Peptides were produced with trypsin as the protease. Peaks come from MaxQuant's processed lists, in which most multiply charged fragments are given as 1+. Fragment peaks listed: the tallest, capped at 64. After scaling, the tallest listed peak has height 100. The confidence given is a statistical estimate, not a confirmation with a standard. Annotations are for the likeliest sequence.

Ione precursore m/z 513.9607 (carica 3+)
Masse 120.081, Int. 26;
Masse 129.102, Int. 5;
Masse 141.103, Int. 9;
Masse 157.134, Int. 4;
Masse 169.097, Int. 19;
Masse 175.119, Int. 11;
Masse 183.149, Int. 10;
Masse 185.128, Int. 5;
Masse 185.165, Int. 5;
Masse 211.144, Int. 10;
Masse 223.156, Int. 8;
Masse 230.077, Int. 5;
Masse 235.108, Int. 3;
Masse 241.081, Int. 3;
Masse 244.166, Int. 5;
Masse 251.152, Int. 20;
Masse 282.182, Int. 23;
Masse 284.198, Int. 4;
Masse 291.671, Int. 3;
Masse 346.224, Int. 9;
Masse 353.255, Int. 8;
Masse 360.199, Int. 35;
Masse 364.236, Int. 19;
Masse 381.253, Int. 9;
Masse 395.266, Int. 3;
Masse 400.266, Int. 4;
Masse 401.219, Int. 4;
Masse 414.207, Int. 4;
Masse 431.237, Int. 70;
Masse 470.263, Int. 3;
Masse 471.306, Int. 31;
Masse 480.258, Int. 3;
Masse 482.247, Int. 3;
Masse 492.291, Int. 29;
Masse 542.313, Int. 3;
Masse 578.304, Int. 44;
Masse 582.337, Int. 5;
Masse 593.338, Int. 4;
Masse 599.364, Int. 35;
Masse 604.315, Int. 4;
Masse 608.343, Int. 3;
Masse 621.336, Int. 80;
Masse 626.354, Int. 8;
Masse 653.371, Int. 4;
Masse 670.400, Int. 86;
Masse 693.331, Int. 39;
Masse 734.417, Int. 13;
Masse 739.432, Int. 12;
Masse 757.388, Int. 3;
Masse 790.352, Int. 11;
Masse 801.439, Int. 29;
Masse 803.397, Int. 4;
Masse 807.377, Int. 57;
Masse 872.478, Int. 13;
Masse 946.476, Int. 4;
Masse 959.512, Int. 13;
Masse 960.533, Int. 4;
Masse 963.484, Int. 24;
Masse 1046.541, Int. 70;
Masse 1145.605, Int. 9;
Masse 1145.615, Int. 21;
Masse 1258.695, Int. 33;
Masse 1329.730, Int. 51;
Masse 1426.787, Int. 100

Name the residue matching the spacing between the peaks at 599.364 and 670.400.
The residue mass of alanine (A) is 71.037, which matches the gap of 71.036.

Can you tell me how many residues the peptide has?
The peptide has 15 residues.

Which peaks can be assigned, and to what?
244.166 y2 +PK, 400.266 y3 +R, 471.306 y4 +A, 599.364 y5 +Q, 670.400 y6 +A, 801.439 y7 +M, 401.219 y7++, 872.478 y8 +A, 959.512 y9 +S, 480.258 y9++, 1046.541 y10 +S, 1145.605 y11 +V, 1258.695 y12 +L, 1329.730 y13 +A, 1426.787 y14 +P, 211.144 b2 +LP, 282.182 b3 +A, 395.266 b4 +L, 739.432 b8, 129.102 y1-H2O, 582.337 y5-NH3, 291.671 y5-NH3++, 653.371 y6-NH3, 621.336 y12-NH3++, 183.149 a2, 141.103 int. PA-CO, 157.134 int. AL-CO, 169.097 int. PA, 185.128 int. AL, 284.198 int. ALV, 381.253 int. PALV

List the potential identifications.
LPALVSSAMAQARPK
Est. probability: 0.99
Could also be: none close

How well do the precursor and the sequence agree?
The computed m/z is 513.9607; the error is therefore 0.0 ppm.